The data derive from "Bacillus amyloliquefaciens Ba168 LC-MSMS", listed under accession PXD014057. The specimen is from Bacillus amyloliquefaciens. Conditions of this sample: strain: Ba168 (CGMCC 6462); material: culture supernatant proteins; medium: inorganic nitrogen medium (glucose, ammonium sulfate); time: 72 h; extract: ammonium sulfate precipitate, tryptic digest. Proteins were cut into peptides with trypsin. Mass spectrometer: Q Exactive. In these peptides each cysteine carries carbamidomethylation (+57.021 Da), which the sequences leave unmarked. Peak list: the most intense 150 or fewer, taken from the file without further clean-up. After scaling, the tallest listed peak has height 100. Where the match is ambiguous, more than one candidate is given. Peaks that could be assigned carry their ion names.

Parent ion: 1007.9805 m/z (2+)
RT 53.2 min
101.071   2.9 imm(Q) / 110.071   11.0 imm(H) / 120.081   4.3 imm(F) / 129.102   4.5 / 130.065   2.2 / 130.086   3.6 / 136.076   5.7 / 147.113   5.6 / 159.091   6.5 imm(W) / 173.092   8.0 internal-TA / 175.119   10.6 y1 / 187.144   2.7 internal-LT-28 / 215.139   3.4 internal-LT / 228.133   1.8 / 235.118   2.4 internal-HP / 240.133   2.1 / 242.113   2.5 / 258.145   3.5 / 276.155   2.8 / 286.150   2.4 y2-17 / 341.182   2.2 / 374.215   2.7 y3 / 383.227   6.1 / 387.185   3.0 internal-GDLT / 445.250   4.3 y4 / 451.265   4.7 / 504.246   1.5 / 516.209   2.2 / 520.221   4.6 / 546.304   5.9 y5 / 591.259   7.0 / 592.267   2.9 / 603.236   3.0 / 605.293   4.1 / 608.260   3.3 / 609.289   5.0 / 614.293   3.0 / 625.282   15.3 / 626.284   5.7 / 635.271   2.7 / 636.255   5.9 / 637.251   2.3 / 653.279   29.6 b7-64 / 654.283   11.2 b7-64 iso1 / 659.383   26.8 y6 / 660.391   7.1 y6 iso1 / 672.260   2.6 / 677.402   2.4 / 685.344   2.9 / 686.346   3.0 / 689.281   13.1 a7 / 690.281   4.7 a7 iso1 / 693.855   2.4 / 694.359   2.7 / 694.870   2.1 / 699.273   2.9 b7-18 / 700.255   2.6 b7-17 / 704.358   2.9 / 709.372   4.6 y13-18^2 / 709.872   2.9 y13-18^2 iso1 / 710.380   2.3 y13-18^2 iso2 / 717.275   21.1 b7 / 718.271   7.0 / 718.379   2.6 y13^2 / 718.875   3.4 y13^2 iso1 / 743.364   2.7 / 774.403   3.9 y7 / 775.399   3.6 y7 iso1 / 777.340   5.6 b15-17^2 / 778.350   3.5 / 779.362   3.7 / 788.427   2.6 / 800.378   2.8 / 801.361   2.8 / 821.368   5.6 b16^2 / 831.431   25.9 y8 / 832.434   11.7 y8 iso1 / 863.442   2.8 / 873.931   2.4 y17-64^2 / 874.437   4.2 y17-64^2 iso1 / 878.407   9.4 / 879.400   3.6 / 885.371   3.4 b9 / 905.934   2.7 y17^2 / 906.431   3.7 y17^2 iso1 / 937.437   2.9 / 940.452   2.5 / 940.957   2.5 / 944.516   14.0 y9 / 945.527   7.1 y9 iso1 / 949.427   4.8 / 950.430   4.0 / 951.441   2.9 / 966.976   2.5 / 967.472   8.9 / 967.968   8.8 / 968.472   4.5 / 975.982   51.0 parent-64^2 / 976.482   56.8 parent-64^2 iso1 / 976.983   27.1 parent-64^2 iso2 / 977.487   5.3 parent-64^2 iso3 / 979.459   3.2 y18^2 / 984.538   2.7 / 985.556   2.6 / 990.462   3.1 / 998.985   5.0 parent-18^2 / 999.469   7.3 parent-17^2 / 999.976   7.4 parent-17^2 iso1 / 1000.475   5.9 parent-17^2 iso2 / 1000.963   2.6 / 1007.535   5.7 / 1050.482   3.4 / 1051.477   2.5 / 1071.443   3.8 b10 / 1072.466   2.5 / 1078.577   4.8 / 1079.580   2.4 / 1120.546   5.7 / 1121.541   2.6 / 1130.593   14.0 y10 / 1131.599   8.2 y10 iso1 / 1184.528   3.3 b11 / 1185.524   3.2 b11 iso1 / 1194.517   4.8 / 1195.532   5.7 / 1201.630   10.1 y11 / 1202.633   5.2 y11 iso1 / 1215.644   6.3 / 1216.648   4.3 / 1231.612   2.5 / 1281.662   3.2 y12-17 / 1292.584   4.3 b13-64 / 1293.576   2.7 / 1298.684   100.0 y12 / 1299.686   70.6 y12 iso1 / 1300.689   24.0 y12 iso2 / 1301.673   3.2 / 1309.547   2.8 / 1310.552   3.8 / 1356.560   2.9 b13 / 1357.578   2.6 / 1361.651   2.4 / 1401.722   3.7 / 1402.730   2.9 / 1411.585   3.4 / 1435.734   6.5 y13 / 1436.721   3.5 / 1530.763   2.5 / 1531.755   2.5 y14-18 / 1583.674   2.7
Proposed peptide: GFGGM[+15.9949]NHPAWIGDLTAAQR (0.99)
Modified residues: oxidation on M5
Formula: C88H131N27O26S
Error: -0.7 ppm
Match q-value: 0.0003
Protein match: Glucuronoxylanase XynC (ynfF, Q70K02)
Position in protein: 50-68